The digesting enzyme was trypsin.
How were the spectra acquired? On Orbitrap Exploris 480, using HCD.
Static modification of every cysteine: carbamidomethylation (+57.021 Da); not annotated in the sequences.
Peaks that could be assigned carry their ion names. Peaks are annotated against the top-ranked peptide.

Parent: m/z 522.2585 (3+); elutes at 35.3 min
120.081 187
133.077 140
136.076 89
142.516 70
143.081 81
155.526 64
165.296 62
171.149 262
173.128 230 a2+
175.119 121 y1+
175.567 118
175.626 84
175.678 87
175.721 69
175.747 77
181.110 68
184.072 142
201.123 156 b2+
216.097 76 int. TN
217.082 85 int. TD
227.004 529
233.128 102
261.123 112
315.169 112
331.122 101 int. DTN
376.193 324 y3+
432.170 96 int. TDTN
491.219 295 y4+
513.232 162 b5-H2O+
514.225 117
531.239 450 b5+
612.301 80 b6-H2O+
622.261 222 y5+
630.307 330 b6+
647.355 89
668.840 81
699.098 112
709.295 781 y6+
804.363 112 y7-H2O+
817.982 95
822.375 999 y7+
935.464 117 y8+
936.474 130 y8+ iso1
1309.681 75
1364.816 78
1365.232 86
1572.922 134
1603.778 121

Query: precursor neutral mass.
First m/z − 1.00728, then × 3: 1563.754 Da.

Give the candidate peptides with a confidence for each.
VTDTNVILSMDNSR 99%

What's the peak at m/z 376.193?
The peak at m/z 376.193 is assigned to y3+, which represents the last 3 residues (NSR), charge 1+.

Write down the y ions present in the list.
y1, y3, y4, y5, y6, y7 and y8.

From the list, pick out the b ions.
b2, b5 and b6.